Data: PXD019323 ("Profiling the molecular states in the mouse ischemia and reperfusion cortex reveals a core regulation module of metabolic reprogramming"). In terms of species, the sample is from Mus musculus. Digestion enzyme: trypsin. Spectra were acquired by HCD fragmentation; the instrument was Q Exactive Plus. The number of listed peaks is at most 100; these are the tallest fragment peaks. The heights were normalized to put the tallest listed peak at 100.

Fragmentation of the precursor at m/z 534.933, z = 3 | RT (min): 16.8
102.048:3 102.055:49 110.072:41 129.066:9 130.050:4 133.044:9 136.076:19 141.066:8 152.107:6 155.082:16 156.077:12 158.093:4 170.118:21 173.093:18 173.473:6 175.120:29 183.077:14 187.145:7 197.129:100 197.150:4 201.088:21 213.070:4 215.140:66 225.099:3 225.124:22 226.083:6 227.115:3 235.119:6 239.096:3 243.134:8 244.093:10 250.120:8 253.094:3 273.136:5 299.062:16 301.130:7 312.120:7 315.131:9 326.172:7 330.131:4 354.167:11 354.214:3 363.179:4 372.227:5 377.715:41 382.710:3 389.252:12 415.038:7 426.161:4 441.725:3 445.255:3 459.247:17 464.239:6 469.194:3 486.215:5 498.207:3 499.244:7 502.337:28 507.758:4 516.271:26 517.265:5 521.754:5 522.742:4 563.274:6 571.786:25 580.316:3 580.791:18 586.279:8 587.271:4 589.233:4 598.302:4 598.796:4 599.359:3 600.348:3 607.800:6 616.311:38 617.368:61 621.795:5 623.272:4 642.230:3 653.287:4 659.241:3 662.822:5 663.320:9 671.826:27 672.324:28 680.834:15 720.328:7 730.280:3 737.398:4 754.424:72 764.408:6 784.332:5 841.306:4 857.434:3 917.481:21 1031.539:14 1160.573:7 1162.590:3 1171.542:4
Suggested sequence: ELEAENYHDIK[hydroxyisobutyryl]R [0.90]
Modifications: hydroxyisobutyrylation on K11; Calculated monoisotopic mass: 1601.7685 Da; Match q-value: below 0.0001; Protein match: Spectrin beta chain, non-erythrocytic 1 (Sptbn1, Q62261); Taxon: Mus musculus; Precursor neutral mass: 1601.777 Da; Stretches of unproven order: E1-L2
Interpreted peaks: y1 = 175.120; y2 = 389.252; y3 = 502.337; y4 = 617.368; y5 = 754.424; y5²⁺ = 377.715; y6 = 917.481; y6²⁺ = 459.247; y7 = 1031.539; y7²⁺ = 516.271; y8 = 1160.573; y8²⁺ = 580.791; y9²⁺ = 616.311; y10²⁺ = 680.834; b2 = 243.134; y1-NH3 = 158.093; y2-NH3 = 372.227; y4-H2O = 599.359; y5-NH3 = 737.398; y7-NH3²⁺ = 507.758; y8-H2O²⁺ = 571.786; y9-NH3²⁺ = 607.800; y10-H2O²⁺ = 671.826; y10-NH3²⁺ = 672.324; b2-H2O = 225.124; b3-H2O = 354.167; a1 = 102.055; a2 = 215.140; int(EA-CO) = 173.093; int(EA-H2O) = 183.077; int(EA) = 201.088; int(HD-CO) = 225.099; int(EN-H2O) = 226.083; int(EN) = 244.093; int(HD) = 253.094; int(YH-CO) = 273.136; int(YH) = 301.130; int(EAE-H2O) = 312.120; int(AEN) = 315.131; int(EAE) = 330.131; H immonium = 110.072; Y immonium = 136.076